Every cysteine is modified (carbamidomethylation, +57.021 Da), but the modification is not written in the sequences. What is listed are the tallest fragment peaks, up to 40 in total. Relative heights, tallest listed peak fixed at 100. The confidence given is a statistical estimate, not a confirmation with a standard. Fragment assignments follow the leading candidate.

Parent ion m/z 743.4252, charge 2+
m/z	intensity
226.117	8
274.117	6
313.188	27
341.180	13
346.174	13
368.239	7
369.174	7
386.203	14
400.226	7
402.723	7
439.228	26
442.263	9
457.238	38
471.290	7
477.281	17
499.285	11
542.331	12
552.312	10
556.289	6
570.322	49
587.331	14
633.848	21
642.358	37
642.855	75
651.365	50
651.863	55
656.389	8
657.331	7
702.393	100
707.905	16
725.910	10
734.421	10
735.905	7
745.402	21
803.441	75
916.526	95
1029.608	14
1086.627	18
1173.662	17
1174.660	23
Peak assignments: 477.281 is y4, 702.393 is y6 +PQ, 803.441 is y7 +T, 916.526 is y8 +I, 1029.608 is y9 +I, 1086.627 is y10 +G, 1173.662 is y11 +S, 587.331 is y11(2+), 651.365 is y12(2+) +Q, 707.905 is y13(2+) +I, 313.188 is b3 +AIQ, 457.238 is b5 +SG, 570.322 is b6 +I, 642.358 is y12-H2O(2+), 642.855 is y12-NH3(2+), 439.228 is b5-H2O, 552.312 is b6-H2O, 542.331 is a6, 734.421 is prec-H2O(2+), 226.117 is internal PQ, 386.203 is internal IQSG, 556.289 is internal PQAMK, 651.863 is y12(2+) isotope, 1174.660 is y11 isotope
Peptide matches: {"AIQSGIITPQAMKK": "99%"}
Modifications: none
Molecular formula: C65H116N18O19S
Precursor error: -1.8 ppm
Matched intensity: 83%
Bonds covered: 9 of 13
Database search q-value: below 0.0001
Order not fixed by the main ion series: P9-Q10, A11-K14

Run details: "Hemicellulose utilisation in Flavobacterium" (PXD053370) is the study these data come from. The specimen is from Flavobacterium sp. F52. Sample conditions: strain: DSM2064 (UW101); material: whole cells; medium: minimal A medium with glucose. The sample was digested using trypsin. Data were collected on Orbitrap Fusion.